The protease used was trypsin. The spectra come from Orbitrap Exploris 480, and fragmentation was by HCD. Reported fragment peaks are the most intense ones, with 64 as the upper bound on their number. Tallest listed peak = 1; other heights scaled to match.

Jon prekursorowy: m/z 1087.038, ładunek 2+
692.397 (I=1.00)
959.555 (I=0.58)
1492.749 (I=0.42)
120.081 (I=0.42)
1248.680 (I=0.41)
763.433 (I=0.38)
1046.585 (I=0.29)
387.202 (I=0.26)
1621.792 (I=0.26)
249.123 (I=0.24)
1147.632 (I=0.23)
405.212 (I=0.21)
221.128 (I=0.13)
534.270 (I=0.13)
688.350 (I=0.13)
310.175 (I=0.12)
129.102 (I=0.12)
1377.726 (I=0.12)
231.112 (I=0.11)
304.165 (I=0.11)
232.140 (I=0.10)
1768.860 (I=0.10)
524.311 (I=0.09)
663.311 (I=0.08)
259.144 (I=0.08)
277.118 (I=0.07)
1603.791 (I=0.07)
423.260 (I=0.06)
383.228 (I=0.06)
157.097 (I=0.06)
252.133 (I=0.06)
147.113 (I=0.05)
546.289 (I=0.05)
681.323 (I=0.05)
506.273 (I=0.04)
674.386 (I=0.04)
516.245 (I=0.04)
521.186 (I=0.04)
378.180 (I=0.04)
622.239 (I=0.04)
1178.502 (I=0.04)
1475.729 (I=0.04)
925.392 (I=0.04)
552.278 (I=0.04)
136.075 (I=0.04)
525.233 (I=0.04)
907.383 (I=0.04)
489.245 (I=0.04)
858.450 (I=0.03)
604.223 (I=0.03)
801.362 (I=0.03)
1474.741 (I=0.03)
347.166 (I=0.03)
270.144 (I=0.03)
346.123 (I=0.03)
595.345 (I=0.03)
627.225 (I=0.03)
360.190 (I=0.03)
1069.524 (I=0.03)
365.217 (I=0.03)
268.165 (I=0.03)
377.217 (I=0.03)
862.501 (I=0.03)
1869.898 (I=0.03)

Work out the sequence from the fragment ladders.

Precursor m/z 1087.038, charge 2+, neutral mass 2172.061 Da.

From the C-terminus, the y series, with water plus one proton (19.018) as its origin:
y1 147.113: +128.095 = K
y2 310.175: +163.062 = Y
y3 423.260: +113.085 = L/I
y4 524.311: +101.051 = T
y5 595.345: +71.034 = A
y6 692.397: +97.052 = P
y7 763.433: +71.036 = A
y8 862.501: +99.068 = V
y9 959.555: +97.054 = P
y10 1046.585: +87.030 = S
y11 1147.632: +101.047 = T
y12 1248.680: +101.048 = T
y13 1377.726: +129.046 = E
y14 1492.749: +115.023 = D
y15 1621.792: +129.043 = E
y16 1768.860: +147.068 = F
y17 1869.898: +101.038 = T
The gap from the last y ion to the whole peptide (MH+) is 303.17, which corresponds to a gap that may be F + R (this step gives no order)

b ions in order from the N-terminus, measured from a proton (1.007):
b(n) 157.097: +156.090 = a gap that may be R, or G + V (this step gives no order)
b(n) 304.165: +147.068 = F
b(n) 405.212: +101.047 = T
b(n) 552.278: +147.066 = F
b(n) 681.323: +129.045 = E
b(n) 925.392: +244.069 = a gap that may be D + E, or M(+15.99) + P (this step gives no order)

The steps fix {156.090}FTFEDETTSPVAPATLYK, where a mass stands for residues that they leave open. I and L are not distinguished.

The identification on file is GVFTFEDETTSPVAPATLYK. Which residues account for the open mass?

156.090 Da is GV, whose residues add up to 156.090.
Whole peptide: calculated 2172.063 Da, measured 2172.061.

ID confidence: secure
Marked peaks:
120.081,immonium F
129.102,a2
136.075,immonium Y
147.113,y1
157.097,b2
221.128,int(FT-CO)
231.112,int(FT-H2O)
249.123,int(FT)
252.133,int(PAT-H2O)
268.165,int(PVA)
270.144,int(PAT)
277.118,int(FE)
304.165,b3
310.175,y2
346.123,int(DET)
365.217,int(PVAP)
377.217,a4
383.228,int(PATL)
387.202,b4-H2O
405.212,b4
423.260,y3
521.186,int(FEDE)
524.311,y4
525.233,int(FTFE)
534.270,b5-H2O
546.289,int(PATLY)
552.278,b5
595.345,y5
663.311,b6-H2O
674.386,y6-H2O
681.323,b6
692.397,y6
763.433,y7
862.501,y8
907.383,b8-H2O
925.392,b8
959.555,y9
1046.585,y10
1147.632,y11
1248.680,y12
1377.726,y13
1474.741,y14-H2O
1475.729,y14-NH3
1492.749,y14
1603.791,y15-H2O
1621.792,y15
1768.860,y16
1869.898,y17